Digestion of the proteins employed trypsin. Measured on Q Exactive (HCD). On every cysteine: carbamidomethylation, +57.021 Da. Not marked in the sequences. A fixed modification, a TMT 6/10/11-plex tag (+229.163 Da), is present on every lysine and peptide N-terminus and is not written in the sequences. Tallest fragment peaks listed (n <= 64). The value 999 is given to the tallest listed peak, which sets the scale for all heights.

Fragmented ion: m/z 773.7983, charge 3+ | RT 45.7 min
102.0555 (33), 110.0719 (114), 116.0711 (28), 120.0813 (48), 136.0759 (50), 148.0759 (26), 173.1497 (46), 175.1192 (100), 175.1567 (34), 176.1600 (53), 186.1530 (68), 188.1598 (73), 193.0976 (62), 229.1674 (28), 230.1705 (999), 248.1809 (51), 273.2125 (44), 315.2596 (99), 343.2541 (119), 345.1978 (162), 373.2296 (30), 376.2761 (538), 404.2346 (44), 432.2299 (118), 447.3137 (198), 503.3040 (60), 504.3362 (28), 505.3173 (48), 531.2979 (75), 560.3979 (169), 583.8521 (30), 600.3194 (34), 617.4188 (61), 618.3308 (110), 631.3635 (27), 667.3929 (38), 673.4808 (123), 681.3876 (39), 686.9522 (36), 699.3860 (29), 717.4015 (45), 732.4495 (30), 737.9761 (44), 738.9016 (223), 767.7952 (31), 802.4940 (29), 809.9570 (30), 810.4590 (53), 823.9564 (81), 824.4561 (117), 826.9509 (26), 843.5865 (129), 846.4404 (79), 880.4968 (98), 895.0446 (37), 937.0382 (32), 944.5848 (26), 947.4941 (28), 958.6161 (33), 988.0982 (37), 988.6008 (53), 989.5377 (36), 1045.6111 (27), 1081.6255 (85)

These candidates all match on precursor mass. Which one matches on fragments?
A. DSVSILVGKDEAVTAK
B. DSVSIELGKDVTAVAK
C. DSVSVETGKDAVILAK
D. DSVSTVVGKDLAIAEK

Pick C, DSVSVETGKDAVILAK.

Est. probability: 0.99
Fragment assignments: tag ion at 230.1705; y1 at 376.2761; b10^2+ at 738.9016; y2 at 447.3137; y3 at 560.3979; b1 at 345.1978; y6 at 843.5865; y4 at 673.4808; b2 at 432.2299; b12^2+ iso1 at 824.4561; b4 at 618.3308; b13^2+ at 880.4968; b12^2+ at 823.9564; b6 at 846.4404; b3 at 531.2979; a3 at 503.3040; y15^2+ iso1 at 988.6008; b5 at 717.4015; a2 at 404.2346; b9^2+ at 681.3876; y13^2+ at 895.0446; y15^2+ at 988.0982; y9^2+ at 686.9522; b4-H2O at 600.3194; y7 at 958.6161; immonium E at 102.0555; b14^2+ at 937.0382; p-H2O^3+ at 767.7952; b5-H2O at 699.3860; b7 at 947.4941; int TGKD at 631.3635; y14^2+ at 944.5848